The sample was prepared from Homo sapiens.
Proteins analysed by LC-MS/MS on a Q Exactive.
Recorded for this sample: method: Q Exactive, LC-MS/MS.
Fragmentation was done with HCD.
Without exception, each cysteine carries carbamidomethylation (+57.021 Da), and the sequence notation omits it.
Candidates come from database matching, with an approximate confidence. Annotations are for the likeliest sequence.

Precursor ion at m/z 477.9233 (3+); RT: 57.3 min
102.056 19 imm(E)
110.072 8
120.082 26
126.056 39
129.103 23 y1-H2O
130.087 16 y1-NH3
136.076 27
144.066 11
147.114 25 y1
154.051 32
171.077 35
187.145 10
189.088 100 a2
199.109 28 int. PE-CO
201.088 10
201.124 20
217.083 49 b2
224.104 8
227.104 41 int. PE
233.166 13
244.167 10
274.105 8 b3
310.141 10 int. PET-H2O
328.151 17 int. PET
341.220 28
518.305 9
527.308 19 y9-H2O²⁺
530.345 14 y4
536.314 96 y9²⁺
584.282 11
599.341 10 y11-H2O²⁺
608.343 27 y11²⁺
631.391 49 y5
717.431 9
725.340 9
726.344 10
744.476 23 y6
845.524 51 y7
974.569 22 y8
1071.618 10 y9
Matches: {"SEGSPETLTNLRK": "secure, 99%"}
Elemental formula: C59H102N18O23
Theoretical neutral mass: 1430.7365 Da
Precursor error: +8.1 ppm
Share of listed intensity explained: 67%
Cleavages seen: 9 of 12
Order taken from the database: S1-E2, N10-R12